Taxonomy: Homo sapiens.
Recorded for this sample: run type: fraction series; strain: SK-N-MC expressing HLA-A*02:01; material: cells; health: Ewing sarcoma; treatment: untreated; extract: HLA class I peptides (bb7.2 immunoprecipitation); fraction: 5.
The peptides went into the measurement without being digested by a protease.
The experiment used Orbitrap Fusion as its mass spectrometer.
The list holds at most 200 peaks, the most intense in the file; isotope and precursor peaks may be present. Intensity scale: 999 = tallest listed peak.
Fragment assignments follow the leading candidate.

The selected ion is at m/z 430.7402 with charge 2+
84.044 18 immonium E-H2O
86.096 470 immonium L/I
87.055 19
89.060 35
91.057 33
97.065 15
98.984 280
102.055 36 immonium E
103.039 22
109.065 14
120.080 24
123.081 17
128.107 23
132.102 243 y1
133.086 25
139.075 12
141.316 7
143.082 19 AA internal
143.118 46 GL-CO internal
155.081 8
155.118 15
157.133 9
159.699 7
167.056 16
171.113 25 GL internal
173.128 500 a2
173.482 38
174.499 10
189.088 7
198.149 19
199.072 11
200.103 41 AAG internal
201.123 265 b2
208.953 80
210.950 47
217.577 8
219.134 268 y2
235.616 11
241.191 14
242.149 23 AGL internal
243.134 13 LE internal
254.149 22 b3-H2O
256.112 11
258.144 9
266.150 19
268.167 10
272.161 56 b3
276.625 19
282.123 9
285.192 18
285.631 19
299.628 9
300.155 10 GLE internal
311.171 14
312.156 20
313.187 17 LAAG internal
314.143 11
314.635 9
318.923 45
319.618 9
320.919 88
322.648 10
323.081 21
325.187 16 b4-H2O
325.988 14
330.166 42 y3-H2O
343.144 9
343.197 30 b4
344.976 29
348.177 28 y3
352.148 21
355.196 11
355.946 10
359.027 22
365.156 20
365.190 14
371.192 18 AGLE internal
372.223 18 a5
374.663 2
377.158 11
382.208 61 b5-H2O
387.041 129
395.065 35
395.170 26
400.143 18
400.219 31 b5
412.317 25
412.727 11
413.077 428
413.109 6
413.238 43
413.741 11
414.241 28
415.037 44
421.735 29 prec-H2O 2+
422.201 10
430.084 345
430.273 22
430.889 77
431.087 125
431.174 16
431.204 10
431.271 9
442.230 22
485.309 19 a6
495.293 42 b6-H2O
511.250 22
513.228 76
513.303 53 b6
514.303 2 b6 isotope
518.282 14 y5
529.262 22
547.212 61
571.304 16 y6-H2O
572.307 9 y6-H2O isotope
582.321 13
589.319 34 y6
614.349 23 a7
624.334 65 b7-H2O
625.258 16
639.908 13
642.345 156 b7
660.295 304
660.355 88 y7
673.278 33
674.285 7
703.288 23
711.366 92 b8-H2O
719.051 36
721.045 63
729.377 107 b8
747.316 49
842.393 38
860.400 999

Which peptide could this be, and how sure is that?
{"SLAAGLESL": "99%"}

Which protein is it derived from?
Probable E3 ubiquitin-protein ligase HERC1 (HERC1, Q15751), residues 3205 to 3213.

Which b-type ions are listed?
b2, b3, b4, b5, b6, b7 and b8.

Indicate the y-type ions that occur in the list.
y1, y2, y3, y5, y6 and y7.

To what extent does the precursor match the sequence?
Theoretical m/z = 430.7398, thus error = +0.9 ppm.